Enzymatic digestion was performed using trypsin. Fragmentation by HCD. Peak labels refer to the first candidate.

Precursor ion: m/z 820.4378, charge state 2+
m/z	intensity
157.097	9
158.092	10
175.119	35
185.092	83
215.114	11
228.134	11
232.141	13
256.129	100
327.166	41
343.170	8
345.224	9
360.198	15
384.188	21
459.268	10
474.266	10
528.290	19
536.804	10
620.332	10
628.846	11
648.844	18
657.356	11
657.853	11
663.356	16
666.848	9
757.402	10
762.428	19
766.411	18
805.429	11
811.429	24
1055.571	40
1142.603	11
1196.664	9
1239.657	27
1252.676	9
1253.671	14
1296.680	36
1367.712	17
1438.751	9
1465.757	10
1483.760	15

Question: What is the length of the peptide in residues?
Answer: Number of residues: 18.

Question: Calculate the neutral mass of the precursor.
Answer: Result 1638.861 Da; calc: (m/z − 1.00728) × 2.

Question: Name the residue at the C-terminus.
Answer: The residue is arginine (R).

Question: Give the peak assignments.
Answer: [(175.12, "y1"), (232.14, "y2"), (360.20, "y4"), (459.27, "y5"), (663.36, "y7"), (762.43, "y8"), (536.80, "y11++"), (628.85, "y13++"), (657.36, "y14++"), (185.09, "b2"), (256.13, "b3"), (327.17, "b4"), (384.19, "b5"), (1465.76, "b17"), (158.09, "y1-NH3"), (215.11, "y2-NH3"), (343.17, "y4-NH3"), (1055.57, "y11-NH3"), (528.29, "y11-NH3++"), (1142.60, "y12-NH3"), (1239.66, "y13-NH3"), (620.33, "y13-NH3++"), (1296.68, "y14-NH3"), (648.84, "y14-NH3++"), (1367.71, "y15-NH3"), (1438.75, "y16-NH3"), (157.10, "a2"), (228.13, "a3"), (811.43, "precursor-H2O++"), (657.85, "y14++ isotope")]

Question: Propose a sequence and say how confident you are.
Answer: [Acetyl]-AAAAGPSPGRVGFVGAGR
Posterior probability: 0.99

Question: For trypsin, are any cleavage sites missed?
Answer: n = 1; after R10.